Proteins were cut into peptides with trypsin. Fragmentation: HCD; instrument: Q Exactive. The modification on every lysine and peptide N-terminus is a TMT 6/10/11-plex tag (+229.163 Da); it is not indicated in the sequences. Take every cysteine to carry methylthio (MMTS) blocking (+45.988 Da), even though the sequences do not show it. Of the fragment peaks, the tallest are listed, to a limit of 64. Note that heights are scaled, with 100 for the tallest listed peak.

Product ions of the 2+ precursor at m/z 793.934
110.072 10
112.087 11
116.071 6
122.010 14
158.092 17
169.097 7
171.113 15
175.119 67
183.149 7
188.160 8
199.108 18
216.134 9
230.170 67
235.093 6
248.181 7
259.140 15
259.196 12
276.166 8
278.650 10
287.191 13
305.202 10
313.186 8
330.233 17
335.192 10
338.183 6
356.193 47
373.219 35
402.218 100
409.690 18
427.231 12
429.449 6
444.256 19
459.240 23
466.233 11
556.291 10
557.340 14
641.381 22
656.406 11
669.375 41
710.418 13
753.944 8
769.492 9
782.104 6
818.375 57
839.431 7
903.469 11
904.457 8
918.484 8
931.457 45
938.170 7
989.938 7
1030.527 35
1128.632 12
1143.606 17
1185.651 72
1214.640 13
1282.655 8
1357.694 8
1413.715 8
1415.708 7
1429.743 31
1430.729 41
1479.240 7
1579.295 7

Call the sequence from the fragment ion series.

For precursor m/z 793.934 and charge 2+: neutral mass 1585.853 Da.

y ions: C-terminus first, starting mass water plus a proton (19.018):
y1 175.119: +156.101 = R
y2 276.166: +101.047 = T
y3 373.219: +97.053 = P
y4 444.256: +71.037 = A
y5 557.340: +113.084 = L/I
y6 656.406: +99.066 = V
y7 769.492: +113.086 = L/I
y8 918.484: +148.992 = C(+45.99)
y10 1128.632: +210.148 = a gap that could be L/I + P
y11 1185.651: +57.019 = G
What is left from the last y ion to MH+: 401.21 = a gap that could be D + G, after taking off the terminal +229.16

b ions, from the N-terminus, starting at a proton (1.007):
b1 287.191: +286.184 = G with the terminal +229.16
b2 402.218: +115.027 = D
b3 459.240: +57.022 = G
b4 556.291: +97.051 = P
b5 669.375: +113.084 = L/I
b6 818.375: +149.000 = C(+45.99)
b7 931.457: +113.082 = L/I
b8 1030.527: +99.070 = V
b9 1143.606: +113.079 = L/I
b10 1214.640: +71.034 = A
Whole peptide (MH+, less water) minus the last b ion: 354.21 = a gap of unknown composition

Matched peptide: GDGPICLVLAPTR. Calculated mass: 1585.852 Da. The ladders do not distinguish L from I.

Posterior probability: 0.99
Ion assignments: 112.09 [imm R-NH3] | 158.09 [y1-NH3] | 169.10 [AP internal] | 171.11 [PT-CO internal] | 175.12 [y1] | 199.11 [PT internal] | 230.17 [tag ion] | 259.14 [y2-NH3] | 259.20 [a1] | 276.17 [y2] | 287.19 [b1] | 356.19 [y3-NH3] | 373.22 [y3] | 402.22 [b2] | 427.23 [y4-NH3] | 444.26 [y4] | 459.24 [b3] | 556.29 [b4] | 557.34 [y5] | 641.38 [a5] | 656.41 [y6] | 669.38 [b5] | 769.49 [y7] | 818.38 [b6] | 918.48 [y8] | 931.46 [b7] | 1030.53 [b8] | 1128.63 [y10] | 1143.61 [b9] | 1185.65 [y11] | 1214.64 [b10] | 1282.66 [y12-H2O]